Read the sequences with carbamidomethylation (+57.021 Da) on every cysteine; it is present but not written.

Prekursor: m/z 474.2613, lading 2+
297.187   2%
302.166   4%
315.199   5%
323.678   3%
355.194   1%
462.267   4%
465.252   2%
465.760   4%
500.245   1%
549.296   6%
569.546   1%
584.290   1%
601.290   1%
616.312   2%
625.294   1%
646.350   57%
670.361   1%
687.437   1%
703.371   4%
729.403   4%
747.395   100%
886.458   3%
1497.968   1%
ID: TVTPSFPAK
ID confidence: 0.99
Not ruled out: none close
Chemical formula: C44H70N10O13
Calculated mass: 946.5124 Da
Cleavages seen: 5 of 8
Protein: Mitochondrial genome maintenance protein MGM101 (PDIGIT_LOCUS13594, A0A9W4UP98)
Location: 90-98
Taxon: Periconia digitata
Neutral mass: 946.508 Da
Fragment annotation: 297.19 y3-H2O; 302.17 b3; 315.20 y3; 323.68 y6(2+); 462.27 y4; 465.25 p-H2O(2+); 500.25 PSFPA internal; 549.30 y5; 646.35 y6; 747.40 y7

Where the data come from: This sample is of Periconia digitata origin. Conditions of this sample: strain: Y3 (CNCM I-4278); material: mycelium. Digestion was done with trypsin. Note that the instrument was timsTOF Pro.